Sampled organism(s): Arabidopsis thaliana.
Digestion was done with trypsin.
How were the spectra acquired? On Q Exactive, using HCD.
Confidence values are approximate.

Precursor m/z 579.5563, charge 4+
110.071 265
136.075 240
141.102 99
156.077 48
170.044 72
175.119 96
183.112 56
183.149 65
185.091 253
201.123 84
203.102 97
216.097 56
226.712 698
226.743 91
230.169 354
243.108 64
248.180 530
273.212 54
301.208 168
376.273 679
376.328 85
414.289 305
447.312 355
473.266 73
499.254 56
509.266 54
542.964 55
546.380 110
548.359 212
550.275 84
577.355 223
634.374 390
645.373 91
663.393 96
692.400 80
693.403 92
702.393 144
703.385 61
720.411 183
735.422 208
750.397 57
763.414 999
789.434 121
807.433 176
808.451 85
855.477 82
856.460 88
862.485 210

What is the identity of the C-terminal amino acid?
K, lysine.

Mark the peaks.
{"immonium Y": 136.075, "int VT-H2O": 183.112, "int TT-H2O": 185.091, "int VT": 201.123, "int TT": 203.102, "int TN": 216.097, "whole tag": 230.169, "int NQ": 243.108, "a1": 273.212, "b1": 301.208, "y1": 376.273, "b2": 414.289, "y2": 447.312, "y3": 548.359, "b3": 577.355, "b4": 634.374, "y4-H2O": 645.373, "y4": 663.393, "y5-H2O": 702.393, "y5-NH3": 703.385, "y5": 720.411, "a5": 735.422, "b5": 763.414, "y6-H2O": 789.434, "y6": 807.433, "b6": 862.485}

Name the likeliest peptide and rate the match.
1. (tmt)-AIYGEVTTTTNQSGDTAK(tmt), probability 99%

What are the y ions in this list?
y1, y2, y3, y4, y5 and y6.